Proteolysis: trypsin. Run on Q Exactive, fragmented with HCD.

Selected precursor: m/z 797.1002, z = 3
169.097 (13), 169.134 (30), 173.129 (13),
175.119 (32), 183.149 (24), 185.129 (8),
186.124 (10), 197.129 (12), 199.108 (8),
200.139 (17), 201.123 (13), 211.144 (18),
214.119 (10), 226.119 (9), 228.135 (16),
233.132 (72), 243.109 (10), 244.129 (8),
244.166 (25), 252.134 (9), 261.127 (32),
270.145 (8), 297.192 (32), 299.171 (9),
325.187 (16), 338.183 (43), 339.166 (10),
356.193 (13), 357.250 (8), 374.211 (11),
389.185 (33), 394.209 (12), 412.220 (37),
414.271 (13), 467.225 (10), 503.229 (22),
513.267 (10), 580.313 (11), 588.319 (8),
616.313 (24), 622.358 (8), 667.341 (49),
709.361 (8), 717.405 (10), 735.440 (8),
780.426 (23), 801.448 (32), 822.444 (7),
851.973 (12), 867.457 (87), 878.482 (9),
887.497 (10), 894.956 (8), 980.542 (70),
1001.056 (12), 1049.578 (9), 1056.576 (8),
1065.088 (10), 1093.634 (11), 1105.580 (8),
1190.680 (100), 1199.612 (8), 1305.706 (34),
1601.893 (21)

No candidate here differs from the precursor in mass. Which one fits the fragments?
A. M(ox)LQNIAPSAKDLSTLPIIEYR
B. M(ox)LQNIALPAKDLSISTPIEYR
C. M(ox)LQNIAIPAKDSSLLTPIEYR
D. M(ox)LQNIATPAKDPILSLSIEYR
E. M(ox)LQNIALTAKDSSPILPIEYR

D. b and y ions matched: 12 for A, 12 for B, 12 for C, 23 for D and 12 for E.

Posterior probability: 0.99
Peaks accounted for: y10 1190.680; y7 867.457; a2 233.132; y8 980.542; y5 667.341; y2 338.183; internal PAKD 412.220; y11 1305.706; b3 389.185; y14^2+ 801.448; b2 261.127; y1 175.119; internal PAK 297.192; internal PI-CO 183.149; b5 616.313; y6 780.426; b4 503.229; y14 1601.893; internal PI 211.144; internal AK 200.139; internal NI 228.135; b3-CH4SO 325.187; internal LS-CO 173.129; internal LQN 356.193; internal PA 169.097; internal LS 201.123; y18^2+ 1001.056; b2-CH4SO 197.129; y15^2+ 851.973; y4 580.313; y9 1093.634; internal QN 243.109; y3 467.225; y16^2+ 887.497; y12^2+ 717.405; y19^2+ 1065.088; y16-H2O^2+ 878.482; internal ATP-H2O 252.134; internal NIA 299.171; b11 1199.612; y19-NH3^2+ 1056.576; internal ATP 270.145; internal TP 199.108; a5 588.319; internal KD 244.129; internal IA 185.129; internal PAKDPI 622.358